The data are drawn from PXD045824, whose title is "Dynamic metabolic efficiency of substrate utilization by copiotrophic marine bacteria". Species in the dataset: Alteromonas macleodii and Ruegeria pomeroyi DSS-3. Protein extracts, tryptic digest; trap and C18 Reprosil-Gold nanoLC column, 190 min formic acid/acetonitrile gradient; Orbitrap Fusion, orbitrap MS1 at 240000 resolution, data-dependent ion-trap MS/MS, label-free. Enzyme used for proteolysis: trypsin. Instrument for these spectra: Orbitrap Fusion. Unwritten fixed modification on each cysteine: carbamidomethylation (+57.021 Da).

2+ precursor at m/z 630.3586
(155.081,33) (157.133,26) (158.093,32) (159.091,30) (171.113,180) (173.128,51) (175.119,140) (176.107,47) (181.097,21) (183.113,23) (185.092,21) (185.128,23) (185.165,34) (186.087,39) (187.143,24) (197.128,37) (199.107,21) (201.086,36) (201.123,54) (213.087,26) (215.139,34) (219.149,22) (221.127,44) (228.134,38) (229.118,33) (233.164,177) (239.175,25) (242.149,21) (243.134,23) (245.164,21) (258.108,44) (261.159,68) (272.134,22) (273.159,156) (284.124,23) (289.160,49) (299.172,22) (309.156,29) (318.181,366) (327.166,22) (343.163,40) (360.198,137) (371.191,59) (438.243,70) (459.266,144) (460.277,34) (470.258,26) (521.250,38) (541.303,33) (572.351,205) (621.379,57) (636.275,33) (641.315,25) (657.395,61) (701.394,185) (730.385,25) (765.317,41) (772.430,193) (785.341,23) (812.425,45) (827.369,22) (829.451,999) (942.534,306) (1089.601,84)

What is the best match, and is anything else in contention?
GLFLGAELVANR
Estimated probability: 99%

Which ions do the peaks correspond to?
{"y1-NH3": 158.093, "b2": 171.113, "y1": 175.119, "int(AN)": 186.087, "int(AE)": 201.086, "int(EL-CO)": 215.139, "int(LF-CO)": 233.164, "int(LGA)": 242.149, "int(EL)": 243.134, "int(GAE)": 258.108, "int(LF)": 261.159, "y2-NH3": 272.134, "y2": 289.160, "b3": 318.181, "y3": 360.198, "int(LGAE)": 371.191, "y4": 459.266, "y5": 572.351, "y6": 701.394, "y7": 772.430, "y8-NH3": 812.425, "y8": 829.451, "y9": 942.534, "y10": 1089.601}